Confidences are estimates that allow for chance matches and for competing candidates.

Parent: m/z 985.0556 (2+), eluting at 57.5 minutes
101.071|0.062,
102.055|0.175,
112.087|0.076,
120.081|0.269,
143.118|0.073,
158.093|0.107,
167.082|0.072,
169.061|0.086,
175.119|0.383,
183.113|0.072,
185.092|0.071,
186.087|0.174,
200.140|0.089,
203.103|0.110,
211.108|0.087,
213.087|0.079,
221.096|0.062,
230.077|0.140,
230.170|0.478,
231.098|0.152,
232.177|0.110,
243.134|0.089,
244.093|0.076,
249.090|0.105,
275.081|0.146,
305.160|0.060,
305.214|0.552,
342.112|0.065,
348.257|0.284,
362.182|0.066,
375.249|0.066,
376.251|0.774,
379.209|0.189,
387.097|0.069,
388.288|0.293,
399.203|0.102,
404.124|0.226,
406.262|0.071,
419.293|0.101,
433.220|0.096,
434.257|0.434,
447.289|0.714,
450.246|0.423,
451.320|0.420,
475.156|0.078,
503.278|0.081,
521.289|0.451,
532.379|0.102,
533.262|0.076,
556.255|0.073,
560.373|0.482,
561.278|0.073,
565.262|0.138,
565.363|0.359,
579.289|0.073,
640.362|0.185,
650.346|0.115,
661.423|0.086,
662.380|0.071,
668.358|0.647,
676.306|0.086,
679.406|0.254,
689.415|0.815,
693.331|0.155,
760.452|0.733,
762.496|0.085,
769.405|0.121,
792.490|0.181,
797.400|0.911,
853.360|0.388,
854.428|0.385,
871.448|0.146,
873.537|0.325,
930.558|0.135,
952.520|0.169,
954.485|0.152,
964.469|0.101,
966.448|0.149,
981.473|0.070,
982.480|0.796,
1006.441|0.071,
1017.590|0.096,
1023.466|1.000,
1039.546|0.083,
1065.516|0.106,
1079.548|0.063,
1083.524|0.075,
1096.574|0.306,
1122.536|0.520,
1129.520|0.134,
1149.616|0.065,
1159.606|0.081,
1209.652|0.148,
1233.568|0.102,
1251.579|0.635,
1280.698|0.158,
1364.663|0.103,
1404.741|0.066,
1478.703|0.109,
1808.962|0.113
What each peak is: y1 451.320, y2 565.363, y3 679.406, y4 792.490, y5 952.520, y6 1039.546, y7 1096.574, y8 1209.652, y9 1280.698, b1 376.251, b2 447.289, b3 560.373, b4 689.415, b5 760.452, b6 873.537, b7 930.558, b8 1017.590, b11 1404.741, y3-NH3 662.380, y7-NH3 1079.548, b9-H2O 1159.606, a1 348.257, a2 419.293, a3 532.379, a4 661.423, imm. E 102.055, cleaved tag 305.214
Sequence: [+304.2071]-AALEALGSC[+57.0215]LNNK[+304.2071], probability 99%
Modified residues: a TMTpro tag on the N-terminus, carbamidomethylation on C9 and a TMTpro tag on K13; Share of listed intensity explained: 36%; Cleavages seen: 12 of 12; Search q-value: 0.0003; Order taken from the database: none
Likely also present: [+304.2071]-ESFEGQM[+15.9949]TEDNIEVGIC[+57.0215]NEAGFR, charge 3, m/z 984.78; its peaks: y1 175.119, y3 379.209, y4 450.246, b2 521.289, y5 579.289, b3 668.358, y6 693.331, b4 797.400, y7 853.360, y8 966.448, b6 982.480, y9 1023.466, y10 1122.536, b7 1129.520, y11 1251.579, y12 1364.663, y13 1478.703

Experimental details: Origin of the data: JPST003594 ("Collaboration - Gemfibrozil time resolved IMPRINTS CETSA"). Species sampled: Homo sapiens. Recorded for this sample: strain: PC3; fraction: 18. Proteins were cut into peptides with trypsin. Which instrument and fragmentation? Q Exactive and HCD.